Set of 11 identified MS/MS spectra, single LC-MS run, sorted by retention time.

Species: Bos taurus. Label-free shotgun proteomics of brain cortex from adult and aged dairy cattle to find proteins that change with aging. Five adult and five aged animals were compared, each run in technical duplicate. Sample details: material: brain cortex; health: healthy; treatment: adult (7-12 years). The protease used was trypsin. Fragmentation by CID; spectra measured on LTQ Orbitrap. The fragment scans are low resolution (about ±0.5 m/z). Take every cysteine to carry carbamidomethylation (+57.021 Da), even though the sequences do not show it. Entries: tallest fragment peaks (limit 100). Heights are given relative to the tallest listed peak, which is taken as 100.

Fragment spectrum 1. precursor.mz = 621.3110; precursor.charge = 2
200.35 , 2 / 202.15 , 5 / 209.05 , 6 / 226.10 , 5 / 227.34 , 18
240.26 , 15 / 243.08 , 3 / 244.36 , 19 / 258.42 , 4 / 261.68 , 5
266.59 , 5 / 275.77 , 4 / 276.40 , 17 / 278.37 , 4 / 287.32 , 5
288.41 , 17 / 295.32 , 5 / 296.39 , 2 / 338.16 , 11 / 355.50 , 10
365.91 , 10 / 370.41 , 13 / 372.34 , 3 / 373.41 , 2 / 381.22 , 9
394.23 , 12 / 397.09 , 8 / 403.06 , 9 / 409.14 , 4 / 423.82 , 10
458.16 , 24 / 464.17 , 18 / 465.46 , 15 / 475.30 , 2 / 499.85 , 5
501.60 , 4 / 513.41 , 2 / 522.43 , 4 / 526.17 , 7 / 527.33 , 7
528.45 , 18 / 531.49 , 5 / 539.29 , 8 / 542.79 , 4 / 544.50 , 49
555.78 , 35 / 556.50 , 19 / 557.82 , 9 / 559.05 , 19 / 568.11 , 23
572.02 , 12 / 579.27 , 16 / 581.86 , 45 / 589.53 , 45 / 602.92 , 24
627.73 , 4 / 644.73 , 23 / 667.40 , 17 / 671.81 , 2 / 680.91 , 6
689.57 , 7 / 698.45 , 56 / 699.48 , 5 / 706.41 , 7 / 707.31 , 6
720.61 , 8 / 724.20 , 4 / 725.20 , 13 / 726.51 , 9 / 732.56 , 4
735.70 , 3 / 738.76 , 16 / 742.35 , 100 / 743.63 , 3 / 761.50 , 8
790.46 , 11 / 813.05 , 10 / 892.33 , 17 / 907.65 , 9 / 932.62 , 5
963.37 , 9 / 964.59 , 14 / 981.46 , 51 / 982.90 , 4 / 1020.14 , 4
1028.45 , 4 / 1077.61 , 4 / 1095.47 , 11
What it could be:
- GEANKPTPADNK (0.98)
Protein's organism: Bos taurus
Labelled peaks: y7 = 742.35, b7 = 698.45, b10 = 981.46, y5 = 544.50, y10++ = 528.45, b6-H2O = 579.27, b3-H2O = 240.26, b10-NH3 = 964.59, b11 = 1095.47, b10-H2O = 963.37, y5-NH3 = 527.33, b7 M+1 = 699.48, b11-H2O = 1077.61

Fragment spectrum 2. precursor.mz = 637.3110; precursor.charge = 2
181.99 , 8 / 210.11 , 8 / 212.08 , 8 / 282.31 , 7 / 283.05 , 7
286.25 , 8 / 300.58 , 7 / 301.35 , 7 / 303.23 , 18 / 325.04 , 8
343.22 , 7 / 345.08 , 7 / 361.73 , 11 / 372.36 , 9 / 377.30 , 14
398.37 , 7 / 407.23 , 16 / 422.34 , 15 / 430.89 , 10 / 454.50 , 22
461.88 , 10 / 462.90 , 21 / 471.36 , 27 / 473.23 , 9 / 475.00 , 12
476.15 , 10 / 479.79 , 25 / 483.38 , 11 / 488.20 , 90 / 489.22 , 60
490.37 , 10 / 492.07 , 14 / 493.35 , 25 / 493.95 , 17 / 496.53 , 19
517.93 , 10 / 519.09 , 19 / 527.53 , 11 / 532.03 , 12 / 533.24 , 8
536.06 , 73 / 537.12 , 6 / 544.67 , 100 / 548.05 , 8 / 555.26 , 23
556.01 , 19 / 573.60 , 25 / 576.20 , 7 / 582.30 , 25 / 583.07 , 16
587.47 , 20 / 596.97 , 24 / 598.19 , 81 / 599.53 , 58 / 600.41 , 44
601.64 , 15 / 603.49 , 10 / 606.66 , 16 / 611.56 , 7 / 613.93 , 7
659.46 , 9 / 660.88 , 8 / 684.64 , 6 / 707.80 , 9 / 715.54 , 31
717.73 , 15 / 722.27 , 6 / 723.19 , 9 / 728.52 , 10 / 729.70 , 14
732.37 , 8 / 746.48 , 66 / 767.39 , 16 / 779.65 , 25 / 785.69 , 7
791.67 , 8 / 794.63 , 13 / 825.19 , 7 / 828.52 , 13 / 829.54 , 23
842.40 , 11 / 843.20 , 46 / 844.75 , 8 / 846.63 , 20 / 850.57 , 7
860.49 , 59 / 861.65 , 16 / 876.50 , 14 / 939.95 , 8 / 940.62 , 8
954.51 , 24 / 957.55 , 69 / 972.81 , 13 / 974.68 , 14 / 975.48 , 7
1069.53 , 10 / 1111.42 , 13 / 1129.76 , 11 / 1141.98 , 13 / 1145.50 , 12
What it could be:
- GELNNEQGERK (0.99)
Protein's organism: Bos taurus
Labelled peaks: y9++ = 544.67, y8++ = 488.20, y6 = 746.48, y7 = 860.49, y4-H2O = 471.36, b9-NH3 = 954.51, y2 = 303.23, b7-H2O = 767.39, y7 M+1 = 861.65, y8 = 974.68, b8 = 842.40, y7++ = 430.89, y2-NH3 = 286.25, b3-H2O = 282.31

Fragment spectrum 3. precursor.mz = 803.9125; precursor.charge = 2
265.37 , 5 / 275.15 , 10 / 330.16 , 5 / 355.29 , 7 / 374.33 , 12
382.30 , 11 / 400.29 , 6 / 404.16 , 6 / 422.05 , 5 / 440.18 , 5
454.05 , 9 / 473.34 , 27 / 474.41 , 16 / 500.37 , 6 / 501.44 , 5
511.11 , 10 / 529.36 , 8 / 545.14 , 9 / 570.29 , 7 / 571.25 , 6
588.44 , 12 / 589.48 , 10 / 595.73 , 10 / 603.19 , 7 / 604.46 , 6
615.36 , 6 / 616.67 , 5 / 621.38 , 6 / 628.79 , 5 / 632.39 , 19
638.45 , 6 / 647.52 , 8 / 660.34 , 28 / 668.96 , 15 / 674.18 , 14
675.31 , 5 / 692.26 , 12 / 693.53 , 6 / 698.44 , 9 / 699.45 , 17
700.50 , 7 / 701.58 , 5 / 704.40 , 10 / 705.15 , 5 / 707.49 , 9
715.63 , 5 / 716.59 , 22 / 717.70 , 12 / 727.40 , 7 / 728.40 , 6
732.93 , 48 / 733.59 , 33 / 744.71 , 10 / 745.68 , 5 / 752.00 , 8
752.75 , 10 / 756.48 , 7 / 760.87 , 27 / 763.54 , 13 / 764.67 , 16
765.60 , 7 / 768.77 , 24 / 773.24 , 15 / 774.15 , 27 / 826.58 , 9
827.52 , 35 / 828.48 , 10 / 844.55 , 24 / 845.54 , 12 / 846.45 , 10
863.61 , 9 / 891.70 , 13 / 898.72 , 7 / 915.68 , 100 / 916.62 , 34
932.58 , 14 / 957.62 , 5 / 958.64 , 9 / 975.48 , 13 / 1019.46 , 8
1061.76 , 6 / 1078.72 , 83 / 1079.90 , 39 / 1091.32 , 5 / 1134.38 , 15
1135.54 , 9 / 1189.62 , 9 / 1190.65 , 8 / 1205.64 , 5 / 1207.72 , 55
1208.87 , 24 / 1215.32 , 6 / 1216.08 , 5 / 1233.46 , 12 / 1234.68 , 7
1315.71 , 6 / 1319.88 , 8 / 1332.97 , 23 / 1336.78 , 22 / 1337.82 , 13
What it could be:
- AAGAEEYAQQDVVKK (0.99)
Protein's organism: Bos taurus
Labelled peaks: y8 = 915.68, y9 = 1078.72, y10 = 1207.72, y13++ = 732.93, y9 M+1 = 1079.90, y7-NH3 = 827.52, y8 M+1 = 916.62, y4 = 473.34, y7 = 844.55, y10 M+1 = 1208.87, y14++ = 768.77, y11 = 1336.78, y6 = 716.59, y6-NH3 = 699.45, y11++ = 668.96, b11 = 1134.38, y11 M+1 = 1337.82, b8 = 763.54, y7 M+1 = 845.54, b12 = 1233.46, y5 = 588.44, b7 = 692.26, y6 M+1 = 717.70, y3 = 374.33, b5-H2O = 382.30, y2 = 275.15, y7-NH3 M+1 = 828.48, y6-H2O = 698.44, b11 M+1 = 1135.54, y7-H2O = 826.58, b10 = 1019.46, b6 = 529.36, y6-NH3 M+1 = 700.50, y8-NH3 = 898.72, y10++ = 604.46, y9-NH3 = 1061.76, b13-NH3 = 1315.71, b5 = 400.29, a12 = 1205.64

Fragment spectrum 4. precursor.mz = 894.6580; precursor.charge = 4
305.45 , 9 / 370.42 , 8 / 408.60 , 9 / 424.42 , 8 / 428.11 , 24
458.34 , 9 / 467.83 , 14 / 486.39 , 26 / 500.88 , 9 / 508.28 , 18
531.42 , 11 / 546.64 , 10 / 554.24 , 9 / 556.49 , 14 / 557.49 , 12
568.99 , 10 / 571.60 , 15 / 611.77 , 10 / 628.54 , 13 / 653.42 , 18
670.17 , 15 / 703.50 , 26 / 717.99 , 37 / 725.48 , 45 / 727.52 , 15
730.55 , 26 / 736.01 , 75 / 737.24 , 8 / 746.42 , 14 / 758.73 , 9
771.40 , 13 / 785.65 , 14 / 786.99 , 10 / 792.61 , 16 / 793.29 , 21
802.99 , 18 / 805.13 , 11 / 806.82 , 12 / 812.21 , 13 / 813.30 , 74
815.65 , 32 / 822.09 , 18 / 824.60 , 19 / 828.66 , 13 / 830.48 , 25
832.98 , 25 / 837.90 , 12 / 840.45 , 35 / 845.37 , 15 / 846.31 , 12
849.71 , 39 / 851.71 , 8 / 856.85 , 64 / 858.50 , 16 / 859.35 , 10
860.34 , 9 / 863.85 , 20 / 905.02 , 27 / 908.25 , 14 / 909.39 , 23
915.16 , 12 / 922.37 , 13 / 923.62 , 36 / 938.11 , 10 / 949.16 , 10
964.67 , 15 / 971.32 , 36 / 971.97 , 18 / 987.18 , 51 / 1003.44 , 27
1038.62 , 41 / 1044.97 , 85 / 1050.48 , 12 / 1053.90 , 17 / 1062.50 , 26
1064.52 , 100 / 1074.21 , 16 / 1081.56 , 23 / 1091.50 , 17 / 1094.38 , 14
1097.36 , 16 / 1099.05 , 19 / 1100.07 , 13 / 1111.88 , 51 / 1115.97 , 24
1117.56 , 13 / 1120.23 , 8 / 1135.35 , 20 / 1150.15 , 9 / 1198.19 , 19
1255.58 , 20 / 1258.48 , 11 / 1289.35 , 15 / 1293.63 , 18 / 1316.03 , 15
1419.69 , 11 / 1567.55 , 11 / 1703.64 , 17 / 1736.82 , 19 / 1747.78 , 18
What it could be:
- [Acetyl]-AEPSAATQSPSVSSSSSGAESSAPGGGSGSPGACPALGTK (0.90)
Protein's organism: Bos taurus
Labelled peaks: y17++ = 736.01, y23++ = 987.18, y10 = 971.32, y10++ = 486.39, b13 = 1255.58, y20++ = 858.50, y25++ = 1074.21, b7 = 670.17, y7 = 746.42, y26++ = 1117.56, y18++ = 771.40, b26-H2O++ = 1150.15

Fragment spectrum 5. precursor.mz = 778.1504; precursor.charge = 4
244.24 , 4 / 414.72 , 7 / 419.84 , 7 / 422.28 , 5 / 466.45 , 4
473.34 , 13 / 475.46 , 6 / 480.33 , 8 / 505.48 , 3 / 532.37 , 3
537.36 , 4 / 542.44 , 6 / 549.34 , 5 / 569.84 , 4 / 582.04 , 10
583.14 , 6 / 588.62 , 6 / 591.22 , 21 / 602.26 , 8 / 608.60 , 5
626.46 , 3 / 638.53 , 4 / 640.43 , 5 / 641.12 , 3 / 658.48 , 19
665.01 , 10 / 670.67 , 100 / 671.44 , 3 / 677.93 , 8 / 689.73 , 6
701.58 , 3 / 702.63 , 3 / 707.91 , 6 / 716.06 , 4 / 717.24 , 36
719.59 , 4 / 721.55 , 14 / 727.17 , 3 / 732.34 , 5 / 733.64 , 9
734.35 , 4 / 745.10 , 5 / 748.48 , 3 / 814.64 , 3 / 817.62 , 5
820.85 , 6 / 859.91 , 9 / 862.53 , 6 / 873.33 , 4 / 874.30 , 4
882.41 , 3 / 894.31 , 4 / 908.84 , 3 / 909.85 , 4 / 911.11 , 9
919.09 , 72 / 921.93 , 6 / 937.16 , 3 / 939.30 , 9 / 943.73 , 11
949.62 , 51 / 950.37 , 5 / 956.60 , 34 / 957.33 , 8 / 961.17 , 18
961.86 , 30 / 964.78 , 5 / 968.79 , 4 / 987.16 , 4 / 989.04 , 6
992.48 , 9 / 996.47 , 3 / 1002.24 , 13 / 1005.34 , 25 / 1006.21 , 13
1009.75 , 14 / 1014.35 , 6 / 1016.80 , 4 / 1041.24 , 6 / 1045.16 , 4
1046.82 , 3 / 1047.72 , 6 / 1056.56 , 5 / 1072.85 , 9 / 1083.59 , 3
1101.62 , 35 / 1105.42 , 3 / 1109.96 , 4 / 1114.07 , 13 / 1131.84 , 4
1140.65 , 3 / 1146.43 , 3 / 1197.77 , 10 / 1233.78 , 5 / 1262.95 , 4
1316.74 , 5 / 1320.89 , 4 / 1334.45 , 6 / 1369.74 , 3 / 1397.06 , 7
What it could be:
- DIQGTEEEKAPPTLFGHTLGASLEDTKPK (0.98)
Protein's organism: Bos taurus
Labelled peaks: y19+++ = 670.67, y6 = 717.24, b10 = 1101.62, y18++ = 956.60, y19++ = 1005.34, y27+++ = 961.17, y4 = 473.34, y23++ = 1233.78, y2 = 244.24, b26++ = 1369.74

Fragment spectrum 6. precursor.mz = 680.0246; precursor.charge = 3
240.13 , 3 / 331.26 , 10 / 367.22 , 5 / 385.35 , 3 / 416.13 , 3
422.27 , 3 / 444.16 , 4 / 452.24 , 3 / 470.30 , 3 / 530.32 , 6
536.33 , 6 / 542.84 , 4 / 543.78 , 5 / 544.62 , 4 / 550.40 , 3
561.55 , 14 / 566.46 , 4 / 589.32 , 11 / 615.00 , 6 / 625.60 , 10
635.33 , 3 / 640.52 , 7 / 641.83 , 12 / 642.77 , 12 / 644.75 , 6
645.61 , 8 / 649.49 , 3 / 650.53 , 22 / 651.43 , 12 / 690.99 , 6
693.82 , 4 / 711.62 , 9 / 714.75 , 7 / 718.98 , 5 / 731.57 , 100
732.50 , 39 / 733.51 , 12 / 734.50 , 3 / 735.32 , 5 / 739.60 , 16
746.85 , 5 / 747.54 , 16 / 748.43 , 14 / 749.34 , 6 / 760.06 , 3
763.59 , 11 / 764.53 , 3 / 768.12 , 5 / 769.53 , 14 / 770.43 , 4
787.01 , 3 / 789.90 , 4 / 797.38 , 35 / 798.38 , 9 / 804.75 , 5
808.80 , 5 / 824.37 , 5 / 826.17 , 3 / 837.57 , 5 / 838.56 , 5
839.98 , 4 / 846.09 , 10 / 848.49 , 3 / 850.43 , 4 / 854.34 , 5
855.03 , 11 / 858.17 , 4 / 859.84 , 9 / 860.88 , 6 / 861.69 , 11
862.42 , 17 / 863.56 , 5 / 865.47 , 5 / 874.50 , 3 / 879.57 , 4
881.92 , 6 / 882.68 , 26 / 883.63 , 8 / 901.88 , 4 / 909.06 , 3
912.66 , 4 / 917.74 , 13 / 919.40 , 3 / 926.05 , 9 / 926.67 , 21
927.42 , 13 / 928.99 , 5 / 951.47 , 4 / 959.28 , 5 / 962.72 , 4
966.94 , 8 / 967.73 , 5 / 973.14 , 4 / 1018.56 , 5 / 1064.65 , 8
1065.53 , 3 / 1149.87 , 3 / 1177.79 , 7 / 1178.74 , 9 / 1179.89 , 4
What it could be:
- AEEPAAAVAPATGLDLGLDTR (0.98)
Protein's organism: Bos taurus
Labelled peaks: y17-H2O++ = 797.38, y13++ = 650.53, b16++ = 739.60, y18++ = 855.03, b14++ = 625.60, y18-H2O++ = 846.09

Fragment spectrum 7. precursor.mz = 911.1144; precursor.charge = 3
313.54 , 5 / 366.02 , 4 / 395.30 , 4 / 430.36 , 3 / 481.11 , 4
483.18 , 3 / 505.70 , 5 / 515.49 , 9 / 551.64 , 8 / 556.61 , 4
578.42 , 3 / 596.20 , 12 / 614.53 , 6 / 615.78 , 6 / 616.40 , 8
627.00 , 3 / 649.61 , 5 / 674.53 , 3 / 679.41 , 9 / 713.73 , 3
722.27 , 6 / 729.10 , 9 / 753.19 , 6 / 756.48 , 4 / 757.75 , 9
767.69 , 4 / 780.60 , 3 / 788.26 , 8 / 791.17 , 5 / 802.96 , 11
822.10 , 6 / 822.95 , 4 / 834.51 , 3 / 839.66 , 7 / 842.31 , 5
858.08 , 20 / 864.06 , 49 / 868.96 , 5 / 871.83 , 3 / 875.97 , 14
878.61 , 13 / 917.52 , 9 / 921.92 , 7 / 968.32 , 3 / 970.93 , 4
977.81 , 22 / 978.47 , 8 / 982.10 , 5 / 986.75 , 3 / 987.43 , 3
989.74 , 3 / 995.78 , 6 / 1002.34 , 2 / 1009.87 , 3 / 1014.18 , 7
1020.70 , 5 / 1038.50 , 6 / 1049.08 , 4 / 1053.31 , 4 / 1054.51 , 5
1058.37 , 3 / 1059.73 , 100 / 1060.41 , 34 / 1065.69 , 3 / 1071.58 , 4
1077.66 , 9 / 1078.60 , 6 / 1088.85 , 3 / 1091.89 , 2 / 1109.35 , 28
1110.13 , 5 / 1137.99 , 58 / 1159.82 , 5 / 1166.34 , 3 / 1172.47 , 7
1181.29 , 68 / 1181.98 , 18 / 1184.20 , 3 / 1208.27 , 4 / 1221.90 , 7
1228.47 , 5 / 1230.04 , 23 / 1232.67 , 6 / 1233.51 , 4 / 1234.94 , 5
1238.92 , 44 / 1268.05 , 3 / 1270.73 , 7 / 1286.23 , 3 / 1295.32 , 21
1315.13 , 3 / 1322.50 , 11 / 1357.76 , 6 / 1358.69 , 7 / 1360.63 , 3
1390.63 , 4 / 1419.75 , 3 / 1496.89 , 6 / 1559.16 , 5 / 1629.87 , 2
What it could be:
- AALDSGVFQSIWVSTDHDEIENVAK (0.99)
Protein's organism: Bos taurus
Labelled peaks: y18++ = 1059.73, y21++ = 1181.29, y20++ = 1137.99, y23+++ = 864.06, y22++ = 1238.92, y19++ = 1109.35, y22-NH3++ or y22-H2O++ = 1230.04, y17-NH3++ = 977.81, y23++ = 1295.32, y23-H2O+++ or y23-NH3+++ = 858.08, y15++ = 878.61, b7-H2O = 596.20, y8 = 917.52, y12++ = 679.41, b20-H2O++ = 1077.66, b6 = 515.49, y13++ = 729.10, y16++ = 921.92, y11 = 1270.73, y14++ = 822.10, y9 = 1054.51, b11-H2O = 1071.58

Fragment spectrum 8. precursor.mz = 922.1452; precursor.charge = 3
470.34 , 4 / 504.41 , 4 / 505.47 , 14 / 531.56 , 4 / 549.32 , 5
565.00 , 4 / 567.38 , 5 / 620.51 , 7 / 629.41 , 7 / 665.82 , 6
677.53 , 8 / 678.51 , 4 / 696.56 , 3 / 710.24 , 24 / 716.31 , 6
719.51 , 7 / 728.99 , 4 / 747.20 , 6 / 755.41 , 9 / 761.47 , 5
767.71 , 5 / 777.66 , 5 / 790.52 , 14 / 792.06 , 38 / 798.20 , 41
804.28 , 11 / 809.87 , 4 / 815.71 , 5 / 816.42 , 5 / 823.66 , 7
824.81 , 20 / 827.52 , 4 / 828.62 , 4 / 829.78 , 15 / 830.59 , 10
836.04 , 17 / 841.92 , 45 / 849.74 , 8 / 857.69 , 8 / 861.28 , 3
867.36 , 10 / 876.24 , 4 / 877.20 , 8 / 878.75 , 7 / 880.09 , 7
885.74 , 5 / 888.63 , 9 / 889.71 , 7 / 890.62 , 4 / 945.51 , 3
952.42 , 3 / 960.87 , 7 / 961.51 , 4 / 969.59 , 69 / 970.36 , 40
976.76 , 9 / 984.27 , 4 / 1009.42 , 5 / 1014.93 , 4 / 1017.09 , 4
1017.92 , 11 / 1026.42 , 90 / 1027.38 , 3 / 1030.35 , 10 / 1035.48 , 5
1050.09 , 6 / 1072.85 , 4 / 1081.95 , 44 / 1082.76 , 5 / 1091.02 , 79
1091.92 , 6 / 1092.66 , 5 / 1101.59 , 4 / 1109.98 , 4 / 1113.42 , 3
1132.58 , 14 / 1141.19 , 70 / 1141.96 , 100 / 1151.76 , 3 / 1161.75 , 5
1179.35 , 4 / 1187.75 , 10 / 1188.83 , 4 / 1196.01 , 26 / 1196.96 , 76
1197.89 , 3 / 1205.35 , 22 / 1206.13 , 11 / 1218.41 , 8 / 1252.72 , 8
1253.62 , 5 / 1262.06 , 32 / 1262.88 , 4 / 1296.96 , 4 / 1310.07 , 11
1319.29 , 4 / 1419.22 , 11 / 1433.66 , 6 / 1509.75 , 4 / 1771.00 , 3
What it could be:
- ELLQTELSGFLDAQKDADAVDKVMK (0.99)
Protein's organism: Bos taurus
Labelled peaks: y19++ = 1026.42, y20++ = 1091.02, y21++ = 1141.19, y18++ = 969.59, y23+++ = 841.92, y23++ = 1262.06, y22-H2O++ = 1196.01, y13++ = 710.24, y22++ = 1205.35, b23+++ = 829.78, y4 = 505.47, y7 = 790.52, b24++ = 1310.07, y9 = 976.76, y16-H2O++ or y8-NH3 = 888.63, y5 = 620.51, y6 = 719.51, b5-H2O = 567.38, b10-NH3 = 1101.59, b7 = 827.52

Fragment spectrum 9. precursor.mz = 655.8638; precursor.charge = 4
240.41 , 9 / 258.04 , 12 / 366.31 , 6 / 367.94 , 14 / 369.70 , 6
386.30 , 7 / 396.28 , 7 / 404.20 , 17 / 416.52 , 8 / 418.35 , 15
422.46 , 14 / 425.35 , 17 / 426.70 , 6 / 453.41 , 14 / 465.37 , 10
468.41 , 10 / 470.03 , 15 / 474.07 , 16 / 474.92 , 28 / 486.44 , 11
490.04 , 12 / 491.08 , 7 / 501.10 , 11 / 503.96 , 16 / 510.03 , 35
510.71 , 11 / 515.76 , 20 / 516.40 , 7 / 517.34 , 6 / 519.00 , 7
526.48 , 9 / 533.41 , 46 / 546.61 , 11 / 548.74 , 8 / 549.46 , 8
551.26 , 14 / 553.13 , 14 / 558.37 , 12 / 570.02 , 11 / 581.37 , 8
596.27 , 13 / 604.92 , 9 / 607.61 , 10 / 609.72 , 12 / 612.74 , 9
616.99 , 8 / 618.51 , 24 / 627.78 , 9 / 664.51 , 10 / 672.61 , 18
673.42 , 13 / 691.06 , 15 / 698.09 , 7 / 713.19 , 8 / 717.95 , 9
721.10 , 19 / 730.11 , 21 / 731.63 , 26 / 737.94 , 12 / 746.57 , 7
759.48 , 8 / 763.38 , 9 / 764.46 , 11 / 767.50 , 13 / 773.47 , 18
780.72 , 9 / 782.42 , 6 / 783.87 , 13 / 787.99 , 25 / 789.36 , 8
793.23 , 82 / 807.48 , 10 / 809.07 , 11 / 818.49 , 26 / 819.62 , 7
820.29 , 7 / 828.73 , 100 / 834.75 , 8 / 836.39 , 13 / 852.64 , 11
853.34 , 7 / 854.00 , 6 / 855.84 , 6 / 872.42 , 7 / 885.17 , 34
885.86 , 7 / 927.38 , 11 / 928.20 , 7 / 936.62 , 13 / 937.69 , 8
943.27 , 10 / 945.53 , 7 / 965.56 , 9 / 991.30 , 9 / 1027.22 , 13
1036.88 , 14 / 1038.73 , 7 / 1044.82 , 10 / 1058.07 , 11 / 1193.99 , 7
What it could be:
- AVDHINTTIAPVLISSGLSVVEQEK (0.90)
Protein's organism: Bos taurus
Labelled peaks: y16++ = 828.73, y15++ = 793.23, y4 = 533.41, b10-H2O++ = 510.03, y17++ = 885.17, y6 = 731.63, y7 = 818.49, b14++ = 730.11, y3 = 404.20, b8 = 852.64, b21++ = 1044.82, b9 = 965.56, b12++ = 616.99, y3-H2O = 386.30, b10++ = 519.00, b19++ = 945.53, y4-NH3 = 516.40, y7 M+1 = 819.62, b8++ = 426.70, y6++ = 366.31

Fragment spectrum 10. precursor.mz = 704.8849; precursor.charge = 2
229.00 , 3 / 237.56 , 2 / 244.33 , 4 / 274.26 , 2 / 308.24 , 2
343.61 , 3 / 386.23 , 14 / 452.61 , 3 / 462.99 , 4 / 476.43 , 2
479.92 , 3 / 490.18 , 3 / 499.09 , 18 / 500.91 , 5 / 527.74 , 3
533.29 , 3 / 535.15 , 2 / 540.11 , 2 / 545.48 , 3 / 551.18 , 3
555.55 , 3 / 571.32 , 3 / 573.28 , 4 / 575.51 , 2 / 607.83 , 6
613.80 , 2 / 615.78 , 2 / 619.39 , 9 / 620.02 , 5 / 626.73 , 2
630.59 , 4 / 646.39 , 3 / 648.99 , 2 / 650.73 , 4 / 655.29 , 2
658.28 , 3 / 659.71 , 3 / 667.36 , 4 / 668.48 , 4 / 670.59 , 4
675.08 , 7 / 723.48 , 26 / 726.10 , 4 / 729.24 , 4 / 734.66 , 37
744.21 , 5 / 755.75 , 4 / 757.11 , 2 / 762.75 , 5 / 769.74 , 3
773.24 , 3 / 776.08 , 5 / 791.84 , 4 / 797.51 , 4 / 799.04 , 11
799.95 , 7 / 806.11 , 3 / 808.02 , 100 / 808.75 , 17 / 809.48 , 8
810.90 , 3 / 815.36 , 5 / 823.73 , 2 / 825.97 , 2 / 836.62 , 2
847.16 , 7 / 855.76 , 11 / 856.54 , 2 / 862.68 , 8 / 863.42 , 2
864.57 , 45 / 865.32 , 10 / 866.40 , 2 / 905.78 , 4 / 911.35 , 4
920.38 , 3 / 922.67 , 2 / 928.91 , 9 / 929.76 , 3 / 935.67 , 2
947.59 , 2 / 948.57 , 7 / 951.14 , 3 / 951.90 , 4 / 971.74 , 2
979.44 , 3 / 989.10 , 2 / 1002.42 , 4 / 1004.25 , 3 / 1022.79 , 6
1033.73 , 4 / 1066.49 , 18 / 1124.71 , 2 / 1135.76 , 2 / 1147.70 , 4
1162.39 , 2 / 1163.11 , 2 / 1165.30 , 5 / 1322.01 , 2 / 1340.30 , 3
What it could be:
- SWLADIPPWVPK (0.90)
Protein's organism: Bos taurus
Labelled peaks: y6 = 723.48, b9 = 1066.49, b5 = 573.28, y2 = 244.33, b10-H2O = 1147.70, b2 = 274.26, y10 = 1135.76, y7 = 836.62

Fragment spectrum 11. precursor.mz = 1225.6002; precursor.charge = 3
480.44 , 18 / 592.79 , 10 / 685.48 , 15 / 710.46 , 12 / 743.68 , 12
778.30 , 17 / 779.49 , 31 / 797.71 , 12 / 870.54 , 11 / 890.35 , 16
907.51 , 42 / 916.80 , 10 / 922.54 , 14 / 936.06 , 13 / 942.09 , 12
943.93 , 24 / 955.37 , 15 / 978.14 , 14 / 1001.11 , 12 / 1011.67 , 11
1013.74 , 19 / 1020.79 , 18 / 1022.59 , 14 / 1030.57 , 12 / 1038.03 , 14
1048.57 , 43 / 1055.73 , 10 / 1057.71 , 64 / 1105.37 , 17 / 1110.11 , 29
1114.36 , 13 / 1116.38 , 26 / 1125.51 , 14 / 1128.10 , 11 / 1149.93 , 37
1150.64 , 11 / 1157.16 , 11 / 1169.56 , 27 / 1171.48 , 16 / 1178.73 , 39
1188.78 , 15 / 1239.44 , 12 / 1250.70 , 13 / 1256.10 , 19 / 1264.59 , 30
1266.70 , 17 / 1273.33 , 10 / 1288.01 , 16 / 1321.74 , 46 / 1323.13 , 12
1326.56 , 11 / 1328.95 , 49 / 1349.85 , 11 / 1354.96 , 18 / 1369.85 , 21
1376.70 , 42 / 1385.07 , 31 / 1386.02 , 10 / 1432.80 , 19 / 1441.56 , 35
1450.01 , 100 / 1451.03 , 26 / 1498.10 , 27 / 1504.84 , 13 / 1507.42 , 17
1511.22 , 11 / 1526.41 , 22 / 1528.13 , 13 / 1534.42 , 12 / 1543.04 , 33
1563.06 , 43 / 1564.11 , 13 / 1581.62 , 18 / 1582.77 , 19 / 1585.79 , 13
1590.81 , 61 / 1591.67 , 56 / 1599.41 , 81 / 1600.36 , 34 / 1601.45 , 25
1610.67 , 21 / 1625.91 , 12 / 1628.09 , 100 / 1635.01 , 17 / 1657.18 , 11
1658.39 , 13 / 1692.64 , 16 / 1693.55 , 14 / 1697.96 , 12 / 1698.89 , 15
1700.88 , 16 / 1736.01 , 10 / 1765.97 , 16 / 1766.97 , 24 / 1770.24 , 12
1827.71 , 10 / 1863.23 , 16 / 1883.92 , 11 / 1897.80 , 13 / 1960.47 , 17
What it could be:
- ISEQPLEEREDEELENTALQATEIEWLGFQK (0.90)
Protein's organism: Bos taurus
Labelled peaks: y12 = 1450.01, y11 = 1321.74, y13 = 1563.06, y7 = 907.51, y9 = 1149.93, b24++ = 1385.07, y12 M+1 = 1451.03, y8 = 1020.79, b29++ = 1700.88, b14 M+1 = 1698.89, y10 = 1250.70, y13 M+1 = 1564.11, b14 = 1697.96, b7 = 797.71